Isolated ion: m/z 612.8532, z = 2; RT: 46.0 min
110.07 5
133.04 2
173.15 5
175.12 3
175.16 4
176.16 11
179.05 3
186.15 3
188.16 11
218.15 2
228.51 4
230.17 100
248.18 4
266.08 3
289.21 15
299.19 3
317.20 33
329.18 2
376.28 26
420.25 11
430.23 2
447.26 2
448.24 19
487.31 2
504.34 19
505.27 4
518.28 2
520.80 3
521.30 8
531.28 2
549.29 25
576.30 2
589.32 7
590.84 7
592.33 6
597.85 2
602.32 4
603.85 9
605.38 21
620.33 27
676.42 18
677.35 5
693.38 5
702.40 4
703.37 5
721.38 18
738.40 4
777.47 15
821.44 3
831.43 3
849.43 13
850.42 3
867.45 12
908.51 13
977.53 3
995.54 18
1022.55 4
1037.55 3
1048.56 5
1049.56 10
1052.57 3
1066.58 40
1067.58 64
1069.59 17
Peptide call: [+229.1629]-SMTATQK[+229.1629]
Est. probability: 99%
Chemical formula: C46[13C]8H95N11[15N]2O16S | Theoretical neutral mass: 1223.6950 Da | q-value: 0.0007 | Measured neutral mass: 1223.692 Da
Peak labels:
110.07 5 ?
133.04 2 ?
173.15 5 ?
175.12 3 ?
175.16 4 ?
176.16 11 ?
179.05 3 ?
186.15 3 ?
188.16 11 ?
218.15 2 ?
228.51 4 ?
230.17 100 tag ion
248.18 4 ?
266.08 3 ?
289.21 15 a1
299.19 3 ?
317.20 33 b1
329.18 2 ?
376.28 26 y1
420.25 11 a2
430.23 2 b2-H2O
447.26 2 ?
448.24 19 b2
487.31 2 y2-NH3
504.34 19 y2
505.27 4 ?
518.28 2 ?
520.80 3 ?
521.30 8 a3
531.28 2 b3-H2O
549.29 25 b3
576.30 2 ?
589.32 7 ?
590.84 7 ?
592.33 6 a4
597.85 2 ?
602.32 4 b4-H2O
603.85 9 parent-H2O 2+
605.38 21 y3
620.33 27 b4
676.42 18 y4
677.35 5 ?
693.38 5 a5
702.40 4 ?
703.37 5 b5-H2O
721.38 18 b5
738.40 4 ?
777.47 15 y5
821.44 3 a6
831.43 3 b6-H2O
849.43 13 b6
850.42 3 ?
867.45 12 ?
908.51 13 y6
977.53 3 ?
995.54 18 ?
1022.55 4 ?
1037.55 3 ?
1048.56 5 ?
1049.56 10 ?
1052.57 3 ?
1066.58 40 ?
1067.58 64 ?
1069.59 17 ?

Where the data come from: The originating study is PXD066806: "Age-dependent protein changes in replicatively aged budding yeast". Taxonomy: Saccharomyces cerevisiae. Sample details: strain: BY4743 (diploid); material: isolated nuclei. The proteins had been digested by trypsin. Measured on Q Exactive.